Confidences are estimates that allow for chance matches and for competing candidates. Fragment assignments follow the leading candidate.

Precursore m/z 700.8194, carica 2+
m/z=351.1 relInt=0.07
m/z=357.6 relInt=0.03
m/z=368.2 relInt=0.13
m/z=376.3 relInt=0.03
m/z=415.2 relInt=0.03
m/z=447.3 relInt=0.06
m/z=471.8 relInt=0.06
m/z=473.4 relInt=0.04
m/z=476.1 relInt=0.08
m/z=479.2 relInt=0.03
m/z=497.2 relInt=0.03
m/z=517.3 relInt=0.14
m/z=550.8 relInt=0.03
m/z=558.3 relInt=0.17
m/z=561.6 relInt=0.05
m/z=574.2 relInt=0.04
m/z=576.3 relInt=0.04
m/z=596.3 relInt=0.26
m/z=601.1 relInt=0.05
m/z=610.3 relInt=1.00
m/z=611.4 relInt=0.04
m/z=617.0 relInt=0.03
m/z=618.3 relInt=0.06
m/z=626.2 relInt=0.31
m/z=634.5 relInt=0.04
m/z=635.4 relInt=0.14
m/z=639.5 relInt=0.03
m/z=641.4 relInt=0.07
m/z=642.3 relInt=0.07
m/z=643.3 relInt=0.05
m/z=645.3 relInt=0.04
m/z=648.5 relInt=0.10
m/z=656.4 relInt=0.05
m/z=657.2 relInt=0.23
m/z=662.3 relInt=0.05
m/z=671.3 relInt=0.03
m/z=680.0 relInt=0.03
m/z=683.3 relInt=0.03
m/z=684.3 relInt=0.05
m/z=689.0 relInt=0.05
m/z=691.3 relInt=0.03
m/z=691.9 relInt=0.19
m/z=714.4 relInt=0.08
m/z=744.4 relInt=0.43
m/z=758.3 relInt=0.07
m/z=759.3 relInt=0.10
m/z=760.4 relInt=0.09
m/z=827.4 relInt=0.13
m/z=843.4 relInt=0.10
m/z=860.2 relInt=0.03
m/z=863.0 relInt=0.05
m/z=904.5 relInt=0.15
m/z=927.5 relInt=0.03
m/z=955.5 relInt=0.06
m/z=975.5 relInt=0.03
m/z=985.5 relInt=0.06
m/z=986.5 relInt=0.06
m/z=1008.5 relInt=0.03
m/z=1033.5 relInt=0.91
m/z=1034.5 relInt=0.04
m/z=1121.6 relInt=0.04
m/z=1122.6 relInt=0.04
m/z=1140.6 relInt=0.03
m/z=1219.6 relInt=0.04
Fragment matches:
- b8, 1033.5
- b6, 744.4
- y4, 657.2
- parent-18^2+, 691.9
- b4, 558.3
- b7, 904.5
- y2, 368.2
- y6, 843.4
- b5, 645.3
- b8 M+1, 1034.5
- b9, 1219.6
- y3, 497.2
- y3-18, 479.2
Assignment: [TMT6plex]-GGDVSVC[Carbamidomethyl]EWY - almost certain
Mods: a TMT 6/10/11-plex tag on the N-terminus and carbamidomethylation on C7 | Monoisotopic mass: 1399.6281 Da | Error: -2.8 ppm | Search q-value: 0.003 | Residues whose order the peaks leave open: G1-V4

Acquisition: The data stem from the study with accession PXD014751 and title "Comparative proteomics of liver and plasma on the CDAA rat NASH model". Derived from Rattus norvegicus. Conditions of this sample: strain: Han Wistar (RjHan:WI); time: 12 weeks on diet; diet: CDAA and CSAA animals mixed in one TMT plex. The proteins were cleaved with trypsin. The peptide ions were fragmented by CID; the mass spectrometer was Orbitrap Fusion Lumos. MS2 resolution: low (0.5 m/z tolerance).